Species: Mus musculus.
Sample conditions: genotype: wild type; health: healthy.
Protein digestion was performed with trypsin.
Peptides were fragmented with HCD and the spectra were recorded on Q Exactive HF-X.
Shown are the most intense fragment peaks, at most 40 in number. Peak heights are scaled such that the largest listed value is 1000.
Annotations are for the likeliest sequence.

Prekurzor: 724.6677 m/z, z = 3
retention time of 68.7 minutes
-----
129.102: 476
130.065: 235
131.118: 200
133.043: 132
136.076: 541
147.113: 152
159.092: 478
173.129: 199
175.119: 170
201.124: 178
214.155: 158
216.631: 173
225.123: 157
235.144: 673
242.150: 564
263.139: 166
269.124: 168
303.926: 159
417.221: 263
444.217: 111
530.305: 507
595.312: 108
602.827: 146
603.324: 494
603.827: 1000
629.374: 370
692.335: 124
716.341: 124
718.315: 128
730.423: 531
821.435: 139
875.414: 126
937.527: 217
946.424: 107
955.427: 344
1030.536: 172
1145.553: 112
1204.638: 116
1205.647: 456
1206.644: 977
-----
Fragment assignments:
imm C(cam): 133.043
imm Y: 136.076
imm W: 159.092
y1: 175.119
a2: 235.144
b2: 263.139
y3: 417.221
y4: 530.305
y5: 629.374
y6: 730.423
y15(2+): 875.414
y16-18(2+): 946.424
y16(2+): 955.427
y9: 1030.536
ID: VYC(+57.02)DMKTEN(+0.98)GGWTVIQNR (high)
Mods: carbamidomethylation on C3 and deamidation on N9
Molecular formula: C92H142N26O31S2
Share of listed intensity explained: 39%
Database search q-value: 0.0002
Protein match: Fibrinogen beta chain (Fgb, Q8K0E8)
Stretches of unproven order: V1-Y2, D4-N9, G10-W12, Q16-N17